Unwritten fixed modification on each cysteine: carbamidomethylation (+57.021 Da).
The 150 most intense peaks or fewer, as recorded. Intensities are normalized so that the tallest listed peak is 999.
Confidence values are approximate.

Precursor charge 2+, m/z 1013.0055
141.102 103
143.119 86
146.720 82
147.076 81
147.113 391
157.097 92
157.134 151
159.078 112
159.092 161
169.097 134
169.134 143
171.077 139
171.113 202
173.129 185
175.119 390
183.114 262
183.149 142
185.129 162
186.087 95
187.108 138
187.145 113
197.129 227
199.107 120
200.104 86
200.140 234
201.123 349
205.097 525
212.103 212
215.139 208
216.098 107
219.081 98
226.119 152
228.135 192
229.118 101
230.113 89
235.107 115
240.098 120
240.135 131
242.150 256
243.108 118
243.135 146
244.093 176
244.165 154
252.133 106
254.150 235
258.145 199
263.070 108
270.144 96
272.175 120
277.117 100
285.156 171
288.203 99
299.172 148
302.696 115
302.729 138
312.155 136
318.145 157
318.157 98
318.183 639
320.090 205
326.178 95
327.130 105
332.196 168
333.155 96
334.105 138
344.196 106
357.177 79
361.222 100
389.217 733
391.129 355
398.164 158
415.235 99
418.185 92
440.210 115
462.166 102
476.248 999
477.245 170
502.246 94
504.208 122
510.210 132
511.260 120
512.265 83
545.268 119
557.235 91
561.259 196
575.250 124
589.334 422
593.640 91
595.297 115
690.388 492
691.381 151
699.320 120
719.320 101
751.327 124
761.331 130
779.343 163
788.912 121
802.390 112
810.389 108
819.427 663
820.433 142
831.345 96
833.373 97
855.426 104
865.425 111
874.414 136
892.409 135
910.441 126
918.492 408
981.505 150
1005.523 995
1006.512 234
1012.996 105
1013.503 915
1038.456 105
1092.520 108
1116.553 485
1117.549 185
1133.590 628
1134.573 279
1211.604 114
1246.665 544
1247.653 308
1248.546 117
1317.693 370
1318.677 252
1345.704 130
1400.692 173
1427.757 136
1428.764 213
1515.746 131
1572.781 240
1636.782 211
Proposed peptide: FGLAGDM[+15.9949]ALQSVETLSGGQK [99%]
Mods: oxidation on M7
Molecular formula: C86H141N23O31S
Share of listed intensity explained: 56%
Bonds covered: 16 of 19
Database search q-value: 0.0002
Protein: ABC transporter domain-containing protein (abcf-3, Q20306)
Position in protein: 602-621
Organism: Caenorhabditis elegans
Measured neutral mass: 2023.996 Da
Stretches of unproven order: F1-G2, G5-D6, G18-Q19
Assigned peaks: 143.119 int GL-CO; 147.113 y1; 157.134 int LA-CO; 169.097 int SV-H2O; 171.113 int GL; 173.129 int LS-CO; 183.114 int LS-H2O; 185.129 int LA; 186.087 int GQ; 187.108 int SV; 187.145 int TL-CO; 197.129 int TL-H2O; 201.123 int LS; 205.097 b2; 215.139 int TL; 216.098 int QS; 219.081 int M[+15.9949]A; 229.118 int VE; 242.150 int LQ; 243.108 int GGQ; 244.093 int AGD; 258.145 y2-NH3; 263.070 int DM[+15.9949]; 299.172 int GLAG; 318.183 b3; 320.090 int GDM[+15.9949]; 332.196 y3; 334.105 int DM[+15.9949]A; 357.177 int LAGD; 361.222 a4; 389.217 b4; 391.129 int AGDM[+15.9949]; 476.248 y5; 561.259 b6; 589.334 y6; 690.388 y7; 761.331 b8-H2O; 779.343 b8; 802.390 y8-NH3; 810.389 y16-NH3++; 819.427 y8; 820.433 y8 iso1; 874.414 b9-H2O; 892.409 b9; 918.492 y9; 1005.523 y10; 1116.553 y11-NH3; 1117.549 y11-NH3 iso1; 1133.590 y11; 1246.665 y12; 1317.693 y13; 1572.781 y16-CH4SO; 1636.782 b16

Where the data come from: The study covers Caenorhabditis elegans and Homo sapiens. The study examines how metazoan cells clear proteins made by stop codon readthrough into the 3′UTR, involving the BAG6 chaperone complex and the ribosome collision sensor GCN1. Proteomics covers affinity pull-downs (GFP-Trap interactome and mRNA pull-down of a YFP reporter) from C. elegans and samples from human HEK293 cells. Cleavage enzyme: trypsin. Setup: Q Exactive HF, HCD.